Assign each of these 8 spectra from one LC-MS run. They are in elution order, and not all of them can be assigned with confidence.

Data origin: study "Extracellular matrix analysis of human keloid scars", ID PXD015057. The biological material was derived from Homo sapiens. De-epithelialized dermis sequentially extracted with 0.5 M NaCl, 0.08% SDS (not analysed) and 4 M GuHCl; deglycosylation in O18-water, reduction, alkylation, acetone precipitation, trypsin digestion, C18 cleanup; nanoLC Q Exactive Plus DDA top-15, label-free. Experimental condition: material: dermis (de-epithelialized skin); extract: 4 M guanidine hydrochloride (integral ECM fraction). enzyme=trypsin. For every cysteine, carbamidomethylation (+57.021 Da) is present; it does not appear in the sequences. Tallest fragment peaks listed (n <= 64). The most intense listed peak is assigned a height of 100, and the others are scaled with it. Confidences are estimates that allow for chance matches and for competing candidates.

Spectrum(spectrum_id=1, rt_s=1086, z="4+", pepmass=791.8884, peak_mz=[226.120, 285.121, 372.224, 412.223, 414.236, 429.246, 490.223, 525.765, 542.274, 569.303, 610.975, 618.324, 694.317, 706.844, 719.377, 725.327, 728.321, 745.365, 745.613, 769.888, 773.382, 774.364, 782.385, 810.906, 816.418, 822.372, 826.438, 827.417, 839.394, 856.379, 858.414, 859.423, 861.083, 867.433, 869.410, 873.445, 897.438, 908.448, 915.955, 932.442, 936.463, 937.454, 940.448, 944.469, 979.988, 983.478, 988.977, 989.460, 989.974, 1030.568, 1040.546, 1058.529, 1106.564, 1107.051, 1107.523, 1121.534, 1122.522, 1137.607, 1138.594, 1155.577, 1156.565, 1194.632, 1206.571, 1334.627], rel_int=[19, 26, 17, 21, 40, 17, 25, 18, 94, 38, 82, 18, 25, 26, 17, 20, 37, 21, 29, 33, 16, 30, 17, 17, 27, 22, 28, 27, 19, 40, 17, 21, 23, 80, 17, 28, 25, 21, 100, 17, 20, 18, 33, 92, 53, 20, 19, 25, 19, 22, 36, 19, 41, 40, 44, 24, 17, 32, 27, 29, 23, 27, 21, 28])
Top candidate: GAP[Oxidation]GEKGEGGPPGVAGPP[Oxidation]GGSGPAGPP[Oxidation]GPQGVKGER (long shot, 30%)
Marked peaks: 226.120 int PQ; 414.236 int VKGE; 569.303 y(11)(2+); 610.975 y(20)(3+); 745.365 y(16)-17(2+); 773.382 y(17)-18(2+); 782.385 y(17)(2+); 810.906 y(18)(2+); 856.379 b(10); 858.414 y(19)-18(2+); 867.433 y(19)(2+); 915.955 y(20)(2+); 944.469 y(21)(2+); 979.988 y(22)(2+); 1040.546 y(10); 1106.564 y(25)(2+); 1107.523 b(13); 1137.607 y(11); 1194.632 y(12); 1206.571 b(14); 1334.627 b(16)

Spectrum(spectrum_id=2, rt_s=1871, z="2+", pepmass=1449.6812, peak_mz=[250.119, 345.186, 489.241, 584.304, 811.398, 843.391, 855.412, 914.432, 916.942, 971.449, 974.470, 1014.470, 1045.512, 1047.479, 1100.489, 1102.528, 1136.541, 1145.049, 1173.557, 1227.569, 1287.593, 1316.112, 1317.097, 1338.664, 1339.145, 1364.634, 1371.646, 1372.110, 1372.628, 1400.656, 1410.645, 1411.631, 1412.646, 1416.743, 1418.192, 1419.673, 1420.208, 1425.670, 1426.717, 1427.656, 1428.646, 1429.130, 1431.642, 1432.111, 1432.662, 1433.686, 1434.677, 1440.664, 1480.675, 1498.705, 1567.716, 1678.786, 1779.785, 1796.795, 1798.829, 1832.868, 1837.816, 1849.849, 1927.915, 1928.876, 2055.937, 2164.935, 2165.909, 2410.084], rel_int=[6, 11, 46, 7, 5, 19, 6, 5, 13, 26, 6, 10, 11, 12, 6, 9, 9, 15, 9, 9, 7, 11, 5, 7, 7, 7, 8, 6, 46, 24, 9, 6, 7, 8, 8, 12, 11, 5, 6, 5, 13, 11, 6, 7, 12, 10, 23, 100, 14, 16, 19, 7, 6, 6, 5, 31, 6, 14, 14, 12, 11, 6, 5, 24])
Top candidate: GPP[Oxidation]GPMGPPGLAGPP[Oxidation]GESGREGAPGAEGSP[Oxidation]GR (long shot, 35%)
Marked peaks: 250.119 b(3)-18; 345.186 y(3); 489.241 y(5); 843.391 y(9); 914.432 y(10); 971.449 y(11); 974.470 b(11); 1045.512 b(12); 1100.489 y(12); 1102.528 b(13); 1136.541 y(25)-17(2+); 1145.049 y(25)(2+); 1173.557 y(26)(2+); 1287.593 y(28)(2+); 1316.112 y(29)(2+); 1372.628 y(30)(2+); 1400.656 y(15); 1412.646 y(31)-17(2+); 1440.664 prec-18(2+); 1480.675 b(17)-18; 1498.705 b(17); 1567.716 b(18)-18; 1779.785 y(19)-17; 1796.795 y(19); 1798.829 b(20); 1927.915 b(21); 2055.937 b(23); 2410.084 b(27)

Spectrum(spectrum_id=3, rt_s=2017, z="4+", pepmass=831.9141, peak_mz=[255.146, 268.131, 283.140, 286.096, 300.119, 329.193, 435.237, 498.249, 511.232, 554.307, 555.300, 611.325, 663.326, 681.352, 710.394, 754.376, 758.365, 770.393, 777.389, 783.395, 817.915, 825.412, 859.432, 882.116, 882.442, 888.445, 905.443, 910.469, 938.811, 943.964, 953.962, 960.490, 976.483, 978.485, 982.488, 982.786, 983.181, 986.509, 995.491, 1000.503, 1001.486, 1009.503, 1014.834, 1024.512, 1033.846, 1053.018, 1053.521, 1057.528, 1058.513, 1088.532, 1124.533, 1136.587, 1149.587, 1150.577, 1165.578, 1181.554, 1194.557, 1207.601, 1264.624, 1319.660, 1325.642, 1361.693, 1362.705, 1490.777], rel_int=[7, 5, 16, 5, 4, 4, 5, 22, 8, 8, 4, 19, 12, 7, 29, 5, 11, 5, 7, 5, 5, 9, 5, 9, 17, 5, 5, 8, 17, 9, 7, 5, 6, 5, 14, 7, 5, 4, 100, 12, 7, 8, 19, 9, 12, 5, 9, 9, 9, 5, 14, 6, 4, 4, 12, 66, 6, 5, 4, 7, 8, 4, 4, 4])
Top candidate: GPAGPMGLTGRP[Oxidation]GPVGP[Oxidation]P[Oxidation]GSGGLKGEP[Oxidation]GDVGPQGPR (toss-up, 55%); GPAGPMGLTGRPGP[Oxidation]VGP[Oxidation]P[Oxidation]GSGGLKGEP[Oxidation]GDVGPQGPR (long shot, 5%)
Same sequence; the site is what is uncertain.
Marked peaks for the leading candidate: 255.146 y(2)-17; 268.131 int P[Oxidation]GP; 283.140 b(4); 300.119 int GEP[Oxidation]; 329.193 y(3); 511.232 b(6); 554.307 y(5); 611.325 y(6); 663.326 b(8)-18; 710.394 y(7); 777.389 b(26)(3+); 825.412 y(8); 882.116 y(28)(3+); 882.442 y(9); 888.445 y(19)-18(2+); 905.443 b(30)(3+); 938.811 y(30)(3+); 953.962 y(20)(2+); 978.485 b(11)-17; 982.488 y(21)(2+); 1014.834 y(32)(3+); 1033.846 y(33)(3+); 1057.528 y(34)(3+); 1124.533 y(11); 1165.578 b(13); 1181.554 y(12); 1361.693 b(15); 1362.705 b(15) 13C

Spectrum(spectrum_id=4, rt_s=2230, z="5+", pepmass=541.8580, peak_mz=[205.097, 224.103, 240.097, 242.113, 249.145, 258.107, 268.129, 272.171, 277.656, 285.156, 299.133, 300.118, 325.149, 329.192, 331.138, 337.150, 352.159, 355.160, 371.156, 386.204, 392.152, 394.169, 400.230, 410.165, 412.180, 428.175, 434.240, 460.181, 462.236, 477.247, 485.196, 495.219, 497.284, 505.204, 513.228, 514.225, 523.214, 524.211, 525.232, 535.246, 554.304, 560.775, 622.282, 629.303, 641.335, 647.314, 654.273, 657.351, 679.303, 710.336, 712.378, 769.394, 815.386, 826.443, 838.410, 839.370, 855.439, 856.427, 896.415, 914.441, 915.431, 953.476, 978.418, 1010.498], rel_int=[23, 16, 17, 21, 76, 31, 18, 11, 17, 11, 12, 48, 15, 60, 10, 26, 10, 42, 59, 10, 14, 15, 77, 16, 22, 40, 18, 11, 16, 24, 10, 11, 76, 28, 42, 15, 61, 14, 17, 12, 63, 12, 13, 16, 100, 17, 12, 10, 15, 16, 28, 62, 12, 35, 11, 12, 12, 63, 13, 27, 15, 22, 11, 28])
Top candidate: GFSGLQGPP[Oxidation]GPP[Oxidation]GSP[Oxidation]GEQGPSGASGPAGPR (toss-up, 60%)
Marked peaks: 205.097 b(2); 224.103 int GPS-18; 240.097 int EQ-18; 242.113 int GPS; 249.145 y(5)(2+); 258.107 int EQ; 268.129 int GPP[Oxidation]; 272.171 y(2); 277.656 y(6)(2+); 299.133 int GPSG; 300.118 int P[Oxidation]GE; 325.149 int GPP[Oxidation]G; 329.192 y(3); 331.138 b(4)-18; 355.160 int PP[Oxidation]GS; 371.156 int P[Oxidation]GSP[Oxidation]; 386.204 int SGLQ; 400.230 y(4); 412.180 int EQGP; 428.175 int P[Oxidation]GEQ; 434.240 a(5); 462.236 b(5); 477.247 y(11)(2+); 485.196 int P[Oxidation]GEQG; 497.284 y(5); 525.232 int P[Oxidation]GPP[Oxidation]GS; 535.246 int PP[Oxidation]GPP[Oxidation]G; 554.304 y(6); 560.775 y(13)-18(2+); 629.303 b(7)-18; 641.335 y(7); 647.314 b(7); 710.336 y(16)-18(2+); 712.378 y(8); 769.394 y(9); 838.410 y(10)-18; 839.370 y(19)-17(2+); 856.427 y(10); 896.415 y(20)(2+); 914.441 b(10); 953.476 y(11); 1010.498 y(12)

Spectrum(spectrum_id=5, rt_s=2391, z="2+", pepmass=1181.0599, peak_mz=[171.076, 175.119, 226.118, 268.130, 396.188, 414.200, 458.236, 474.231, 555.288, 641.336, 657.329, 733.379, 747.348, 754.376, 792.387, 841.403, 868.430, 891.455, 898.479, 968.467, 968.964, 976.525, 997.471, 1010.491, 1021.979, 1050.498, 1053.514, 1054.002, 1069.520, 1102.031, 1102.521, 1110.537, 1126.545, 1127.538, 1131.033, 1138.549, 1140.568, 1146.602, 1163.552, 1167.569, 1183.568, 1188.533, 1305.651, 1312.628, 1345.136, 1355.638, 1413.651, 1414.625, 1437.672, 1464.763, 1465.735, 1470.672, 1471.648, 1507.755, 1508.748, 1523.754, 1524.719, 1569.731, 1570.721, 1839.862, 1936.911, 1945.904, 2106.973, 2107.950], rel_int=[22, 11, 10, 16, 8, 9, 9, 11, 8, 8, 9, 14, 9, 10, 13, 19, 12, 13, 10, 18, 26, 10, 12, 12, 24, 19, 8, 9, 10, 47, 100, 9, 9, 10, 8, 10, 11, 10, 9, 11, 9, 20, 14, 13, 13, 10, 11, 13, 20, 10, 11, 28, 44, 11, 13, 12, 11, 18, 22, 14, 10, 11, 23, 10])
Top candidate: TGPP[Oxidation]GPP[Oxidation]GVVGPQGPTGETGPMGER (long shot, 35%)
Marked peaks: 175.119 y(1); 268.130 int GPP[Oxidation]; 747.348 y(7); 792.387 b(9); 891.455 b(10); 968.467 y(20)(2+); 968.964 y(20)(2+) 13C; 1053.514 y(22)(2+); 1102.031 y(23)(2+); 1188.533 y(12); 1413.651 y(14); 1470.672 y(15); 1569.731 y(16); 1570.721 y(16) 13C

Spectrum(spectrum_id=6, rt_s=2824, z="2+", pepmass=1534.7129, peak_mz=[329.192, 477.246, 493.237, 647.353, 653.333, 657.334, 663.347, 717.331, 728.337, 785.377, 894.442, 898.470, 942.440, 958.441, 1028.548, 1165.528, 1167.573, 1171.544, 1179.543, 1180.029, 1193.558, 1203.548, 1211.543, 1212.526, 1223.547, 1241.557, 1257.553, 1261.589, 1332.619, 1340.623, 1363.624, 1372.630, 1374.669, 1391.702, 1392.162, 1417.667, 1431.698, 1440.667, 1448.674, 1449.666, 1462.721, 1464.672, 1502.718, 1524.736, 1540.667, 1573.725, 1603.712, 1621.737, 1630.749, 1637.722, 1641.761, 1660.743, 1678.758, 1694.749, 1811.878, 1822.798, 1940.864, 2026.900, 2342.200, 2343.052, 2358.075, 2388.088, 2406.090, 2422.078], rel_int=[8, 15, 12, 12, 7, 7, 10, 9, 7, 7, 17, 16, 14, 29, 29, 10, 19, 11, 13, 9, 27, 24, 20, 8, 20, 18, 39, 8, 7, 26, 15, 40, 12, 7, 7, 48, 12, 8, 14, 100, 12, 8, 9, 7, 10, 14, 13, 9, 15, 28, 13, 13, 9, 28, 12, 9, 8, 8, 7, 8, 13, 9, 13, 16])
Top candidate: GLPGPPGAP[Oxidation]GPQGFQGPPGEP[Oxidation]GEP[Oxidation]GASGP[Oxidation]MGPR (long shot, 15%); GLPGPPGAP[Oxidation]GPQGFQGPPGEP[Oxidation]GEP[Oxidation]GASGPM[Oxidation]GPR (long shot, 10%); GLPGPP[Oxidation]GAPGPQGFQGPPGEP[Oxidation]GEP[Oxidation]GASGPM[Oxidation]GPR (long shot, 10%)
Same sequence; the site is what is uncertain.
Marked peaks for the leading candidate: 329.192 y(3); 477.246 int PGPPGA; 493.237 int PPGAP[Oxidation]G; 647.353 b(8); 717.331 y(7); 958.441 y(10); 1211.543 y(25)(2+); 1257.553 y(13); 1363.624 y(29)-18(2+); 1372.630 y(29)(2+); 1374.669 b(15); 1431.698 b(16); 1440.667 y(31)-18(2+); 1449.666 y(31)(2+); 1540.667 y(16); 1637.722 y(17); 1694.749 y(18); 1811.878 b(20); 1822.798 y(19); 2026.900 y(21); 2422.078 y(25)

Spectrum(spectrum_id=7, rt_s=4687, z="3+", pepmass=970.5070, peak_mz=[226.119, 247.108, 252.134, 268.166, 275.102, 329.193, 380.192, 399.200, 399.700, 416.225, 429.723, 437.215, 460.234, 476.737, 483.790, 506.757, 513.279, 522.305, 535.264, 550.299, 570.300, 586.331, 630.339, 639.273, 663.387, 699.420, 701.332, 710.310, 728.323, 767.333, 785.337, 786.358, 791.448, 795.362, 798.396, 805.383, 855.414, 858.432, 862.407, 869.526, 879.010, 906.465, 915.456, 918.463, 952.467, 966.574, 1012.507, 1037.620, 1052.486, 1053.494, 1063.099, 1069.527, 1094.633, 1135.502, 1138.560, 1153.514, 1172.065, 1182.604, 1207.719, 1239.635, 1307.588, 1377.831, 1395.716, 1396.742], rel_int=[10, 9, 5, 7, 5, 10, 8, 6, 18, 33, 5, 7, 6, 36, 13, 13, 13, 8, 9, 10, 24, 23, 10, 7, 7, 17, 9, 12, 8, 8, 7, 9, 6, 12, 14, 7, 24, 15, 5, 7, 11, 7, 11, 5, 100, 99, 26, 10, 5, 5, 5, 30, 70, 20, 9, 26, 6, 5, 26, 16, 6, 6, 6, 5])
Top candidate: GPSGEAGTAGPP[Oxidation]GTPGPQGLLGAPGILGLPGSR (long shot, 35%)
Marked peaks: 226.119 int PQ; 252.134 int PGP; 268.166 int PGI; 380.192 int PGPQ; 399.200 y(4)-17; 416.225 y(4); 437.215 int PGPQG; 483.790 y(10)(2+); 550.299 int PGPQGL; 586.331 y(6); 639.273 b(8)-18; 699.420 y(7); 710.310 b(9)-18; 728.323 b(9); 767.333 b(10)-18; 785.337 b(10); 869.526 y(9); 879.010 y(19)(2+); 966.574 y(10); 1037.620 y(11); 1063.099 y(23)(2+); 1094.633 y(12); 1135.502 b(14)-18; 1153.514 b(14); 1207.719 y(13); 1307.588 b(16); 1377.831 y(15)

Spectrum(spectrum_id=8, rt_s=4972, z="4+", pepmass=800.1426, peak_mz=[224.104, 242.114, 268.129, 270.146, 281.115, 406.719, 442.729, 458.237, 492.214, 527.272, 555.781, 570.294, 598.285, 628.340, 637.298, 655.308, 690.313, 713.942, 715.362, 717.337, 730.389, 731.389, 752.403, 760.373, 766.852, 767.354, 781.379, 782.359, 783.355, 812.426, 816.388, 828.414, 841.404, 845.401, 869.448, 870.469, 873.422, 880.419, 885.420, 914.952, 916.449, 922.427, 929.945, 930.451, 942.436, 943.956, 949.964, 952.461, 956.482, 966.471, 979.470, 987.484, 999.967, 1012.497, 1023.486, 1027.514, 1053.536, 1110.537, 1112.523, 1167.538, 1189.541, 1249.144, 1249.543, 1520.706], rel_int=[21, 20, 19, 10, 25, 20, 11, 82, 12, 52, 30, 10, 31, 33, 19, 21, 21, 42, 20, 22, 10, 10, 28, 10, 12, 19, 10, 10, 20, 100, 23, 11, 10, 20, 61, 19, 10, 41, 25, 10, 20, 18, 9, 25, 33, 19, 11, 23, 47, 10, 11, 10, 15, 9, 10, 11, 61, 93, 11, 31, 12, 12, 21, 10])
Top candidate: GPSGPP[Oxidation]GPDGNKGEP[Oxidation]GVVGAVGTAGPSGPSGLPGER (long shot, 30%)
Marked peaks: 224.104 b(3)-18; 242.114 b(3); 268.129 int GPP[Oxidation]; 270.146 int P[Oxidation]GV; 406.719 y(8)(2+); 458.237 y(4); 527.272 y(11)(2+); 555.781 y(12)(2+); 628.340 y(6); 766.852 b(17)(2+); 767.354 b(17)(2+) 13C; 812.426 y(8); 816.388 b(18)(2+); 869.448 y(9); 880.419 b(20)(2+); 929.945 b(21)(2+); 956.482 y(10); 999.967 b(23)-18(2+); 1053.536 y(11); 1112.523 b(26)-18(2+)